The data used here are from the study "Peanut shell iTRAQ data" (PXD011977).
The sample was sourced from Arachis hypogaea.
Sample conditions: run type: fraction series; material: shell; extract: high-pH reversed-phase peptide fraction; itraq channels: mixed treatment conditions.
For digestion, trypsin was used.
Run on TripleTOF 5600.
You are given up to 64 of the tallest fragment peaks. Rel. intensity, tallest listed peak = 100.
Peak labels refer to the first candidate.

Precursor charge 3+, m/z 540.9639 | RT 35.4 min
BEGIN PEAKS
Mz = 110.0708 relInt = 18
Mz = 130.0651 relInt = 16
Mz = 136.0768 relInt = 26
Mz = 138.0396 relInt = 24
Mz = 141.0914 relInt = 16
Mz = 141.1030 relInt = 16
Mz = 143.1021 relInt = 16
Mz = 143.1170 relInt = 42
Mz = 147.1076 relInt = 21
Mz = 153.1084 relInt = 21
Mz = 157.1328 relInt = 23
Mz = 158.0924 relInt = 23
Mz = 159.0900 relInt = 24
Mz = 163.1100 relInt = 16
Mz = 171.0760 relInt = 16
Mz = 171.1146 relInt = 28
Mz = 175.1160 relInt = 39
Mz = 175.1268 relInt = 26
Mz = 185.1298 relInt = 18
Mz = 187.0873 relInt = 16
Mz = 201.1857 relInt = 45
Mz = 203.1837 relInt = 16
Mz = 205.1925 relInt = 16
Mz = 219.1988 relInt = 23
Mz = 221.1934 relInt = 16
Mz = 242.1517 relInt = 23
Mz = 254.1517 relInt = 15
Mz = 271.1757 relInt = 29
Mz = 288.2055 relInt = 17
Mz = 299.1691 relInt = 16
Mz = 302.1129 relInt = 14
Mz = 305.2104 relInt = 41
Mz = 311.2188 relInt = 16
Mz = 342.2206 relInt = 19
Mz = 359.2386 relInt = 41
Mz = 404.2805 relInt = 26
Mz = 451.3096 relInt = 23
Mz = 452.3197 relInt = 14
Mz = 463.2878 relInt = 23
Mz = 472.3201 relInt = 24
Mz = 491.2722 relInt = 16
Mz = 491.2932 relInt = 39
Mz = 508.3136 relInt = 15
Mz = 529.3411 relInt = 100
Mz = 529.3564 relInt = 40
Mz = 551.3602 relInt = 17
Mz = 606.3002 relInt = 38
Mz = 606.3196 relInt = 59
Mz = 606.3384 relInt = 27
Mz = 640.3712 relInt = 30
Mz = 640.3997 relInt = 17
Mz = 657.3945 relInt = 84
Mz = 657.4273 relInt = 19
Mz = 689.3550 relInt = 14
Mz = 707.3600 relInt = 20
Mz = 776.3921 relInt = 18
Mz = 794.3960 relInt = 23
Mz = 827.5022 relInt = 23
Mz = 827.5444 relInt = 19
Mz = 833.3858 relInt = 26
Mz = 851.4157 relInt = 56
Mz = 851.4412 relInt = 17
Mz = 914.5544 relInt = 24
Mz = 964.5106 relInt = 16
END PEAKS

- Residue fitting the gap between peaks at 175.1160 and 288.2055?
  With a residue mass of 113.0841, leucine or isoleucine (L/I) matches the gap of 113.0895.

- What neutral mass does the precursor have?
  Neutral mass = 3 × (m/z − 1.00728) = 1619.870 Da.

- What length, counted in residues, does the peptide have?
  The peptide has 12 residues.

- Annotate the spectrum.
  175.1160 -> y1 +R, 288.2055 -> y2 +L, 359.2386 -> y3 +A, 472.3201 -> y4 +L, 529.3411 -> y5 +G, 657.3945 -> y6 +Q, 827.5022 -> y8 +GL, 914.5544 -> y9 +S, 508.3136 -> y10(2+) +T, 491.2932 -> b1 +(+304.21)-W, 606.3196 -> b2 +D, 707.3600 -> b3 +T, 794.3960 -> b4 +S, 851.4157 -> b5 +G, 964.5106 -> b6 +L, 158.0924 -> y1-NH3, 271.1757 -> y2-NH3, 342.2206 -> y3-NH3, 640.3712 -> y6-NH3, 689.3550 -> b3-H2O, 776.3921 -> b4-H2O, 833.3858 -> b5-H2O, 463.2878 -> a1, 143.1170 -> internal GL-CO, 157.1328 -> internal LA-CO, 171.1146 -> internal GL, 185.1298 -> internal LA, 242.1517 -> internal LQ, 299.1691 -> internal GLQ, 159.0900 -> W immonium, 305.2104 -> whole tag

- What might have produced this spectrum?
  (+304.21)-WDTSGLQGLALR
Reliability: 0.99

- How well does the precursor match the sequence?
  By calculation the m/z is 540.9719, which means an error of -14.8 ppm.

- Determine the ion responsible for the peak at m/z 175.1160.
  The annotation at m/z 175.1160 is y1, which stands for the last residue (R), charge 1+.

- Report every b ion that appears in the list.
  b1, b2, b3, b4, b5 and b6.